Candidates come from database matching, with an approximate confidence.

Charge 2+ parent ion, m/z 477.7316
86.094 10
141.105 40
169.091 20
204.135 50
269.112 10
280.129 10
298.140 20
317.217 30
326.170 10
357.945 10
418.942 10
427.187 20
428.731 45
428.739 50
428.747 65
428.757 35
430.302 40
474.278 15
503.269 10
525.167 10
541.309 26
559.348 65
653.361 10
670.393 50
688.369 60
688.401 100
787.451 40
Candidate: S[+79.9663]VEEILGK (0.99)
PTMs: phosphorylation on S1
Elemental formula: C38H68N9O17P
Intensity explained: 57%
Backbone bonds with an ion: 6 of 7
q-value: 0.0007
From protein: Small ribosomal subunit protein uS5 (rpsE, P0A7W3)
Position in protein: 160-167
Protein's organism: Escherichia coli
Observed mass: 953.449 Da
Stretches of unproven order: G7-K8
Fragment matches:
Imm-L/I 86.094
y2 204.135
b3-H3PO4 298.140
y3 317.217
b4-H3PO4 427.187
precursor-H3PO4 2+ 428.739
y4 430.302
b4 525.167
y5 559.348
b6-H3PO4 653.361
y6-H2O 670.393
y6 688.401
y7 787.451

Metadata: The sample derives from Escherichia coli. Conditions of this sample: extract: phosphopeptide enrichment. The sample was digested using trypsin. The measurements were made on TripleTOF 5600.